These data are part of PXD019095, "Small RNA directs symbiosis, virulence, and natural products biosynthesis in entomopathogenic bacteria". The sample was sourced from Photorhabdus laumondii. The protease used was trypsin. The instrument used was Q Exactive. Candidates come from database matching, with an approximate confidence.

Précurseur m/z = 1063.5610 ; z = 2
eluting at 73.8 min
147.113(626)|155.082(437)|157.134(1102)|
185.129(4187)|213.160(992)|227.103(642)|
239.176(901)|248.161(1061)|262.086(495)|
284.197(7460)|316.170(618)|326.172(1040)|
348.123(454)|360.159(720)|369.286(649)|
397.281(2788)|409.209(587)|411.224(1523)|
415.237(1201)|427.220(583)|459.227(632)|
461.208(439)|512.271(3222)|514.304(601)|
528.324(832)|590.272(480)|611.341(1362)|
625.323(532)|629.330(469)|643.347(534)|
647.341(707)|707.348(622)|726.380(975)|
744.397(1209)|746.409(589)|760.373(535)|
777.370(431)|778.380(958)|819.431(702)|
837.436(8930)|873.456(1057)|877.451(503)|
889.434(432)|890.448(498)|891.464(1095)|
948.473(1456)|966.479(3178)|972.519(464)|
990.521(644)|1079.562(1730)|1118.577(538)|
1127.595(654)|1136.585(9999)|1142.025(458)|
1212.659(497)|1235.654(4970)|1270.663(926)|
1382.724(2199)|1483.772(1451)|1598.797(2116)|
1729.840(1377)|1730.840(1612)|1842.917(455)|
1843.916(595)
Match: ALVLMDTFVGLEPEVTYTK (prob. 99%)
Intensity explained: 84% | Precursor neutral mass: 2125.107 Da
Assigned peaks:
147.113(626) y1|155.082(437) unassigned|157.134(1102) a2|
185.129(4187) b2|213.160(992) int. LV|227.103(642) int. EP|
239.176(901) unassigned|248.161(1061) y2|262.086(495) unassigned|
284.197(7460) b3|316.170(618) unassigned|326.172(1040) int. PEV|
348.123(454) int. MDT|360.159(720) int. LMD|369.286(649) a4|
397.281(2788) b4|409.209(587) unassigned|411.224(1523) y3|
415.237(1201) unassigned|427.220(583) int. PEVT|459.227(632) int. VLMD|
461.208(439) int. LMDT|512.271(3222) y4|514.304(601) unassigned|
528.324(832) b5|590.272(480) unassigned|611.341(1362) y5|
625.323(532) unassigned|629.330(469) unassigned|643.347(534) b6|
647.341(707) unassigned|707.348(622) unassigned|726.380(975) b7-H2O|
744.397(1209) b7|746.409(589) unassigned|760.373(535) unassigned|
777.370(431) unassigned|778.380(958) unassigned|819.431(702) y7-H2O|
837.436(8930) y7|873.456(1057) b8-H2O|877.451(503) unassigned|
889.434(432) unassigned|890.448(498) unassigned|891.464(1095) b8|
948.473(1456) y8-H2O|966.479(3178) y8|972.519(464) b9-H2O|
990.521(644) unassigned|1079.562(1730) y9|1118.577(538) y10-H2O|
1127.595(654) unassigned|1136.585(9999) y10|1142.025(458) unassigned|
1212.659(497) unassigned|1235.654(4970) y11|1270.663(926) unassigned|
1382.724(2199) y12|1483.772(1451) y13|1598.797(2116) y14|
1729.840(1377) y15|1730.840(1612) y15 M+1|1842.917(455) y16|
1843.916(595) y16 M+1